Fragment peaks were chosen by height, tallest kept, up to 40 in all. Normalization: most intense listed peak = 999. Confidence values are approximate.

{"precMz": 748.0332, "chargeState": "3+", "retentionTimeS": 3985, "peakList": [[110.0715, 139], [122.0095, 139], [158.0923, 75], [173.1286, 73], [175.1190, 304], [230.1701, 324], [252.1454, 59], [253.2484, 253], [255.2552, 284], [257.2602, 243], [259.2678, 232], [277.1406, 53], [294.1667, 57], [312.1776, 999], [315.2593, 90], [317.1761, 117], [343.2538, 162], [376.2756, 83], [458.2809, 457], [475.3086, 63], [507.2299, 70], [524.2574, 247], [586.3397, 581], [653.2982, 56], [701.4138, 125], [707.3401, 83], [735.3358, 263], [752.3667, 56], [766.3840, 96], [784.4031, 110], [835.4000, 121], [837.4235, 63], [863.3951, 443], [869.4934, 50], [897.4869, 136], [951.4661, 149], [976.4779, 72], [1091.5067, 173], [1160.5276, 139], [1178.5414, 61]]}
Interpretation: [+229.1629]-LN[+0.9840]QC[+45.9877]QLDSINALEPDHR
Match probability: 90%
Fragment ions:
175.12: y1 +R
312.18: y2 +H
524.26: y4 +PD
653.30: y5 +E
766.38: y6 +L
837.42: y7 +A
951.47: y8 +N
343.25: b1 +[+229.1629]-L
458.28: b2 +N[+0.9840]
586.34: b3 +Q
735.34: b4 +C[+45.9877]
863.40: b5 +Q
976.48: b6 +L
1091.51: b7 +D
1178.54: b8 +S
158.09: y1-NH3
294.17: y2-H2O
507.23: y4-NH3
1160.53: b8-H2O
315.26: a1
707.34: a4
835.40: a5
110.07: imm H
230.17: tag ion

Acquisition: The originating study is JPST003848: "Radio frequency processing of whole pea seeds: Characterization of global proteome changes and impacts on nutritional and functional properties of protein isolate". The biological material was derived from Lathyrus oleraceus subsp. oleraceus. Experimental condition: material: seed protein isolate. Protein digestion was performed with trypsin. Recorded on Q Exactive.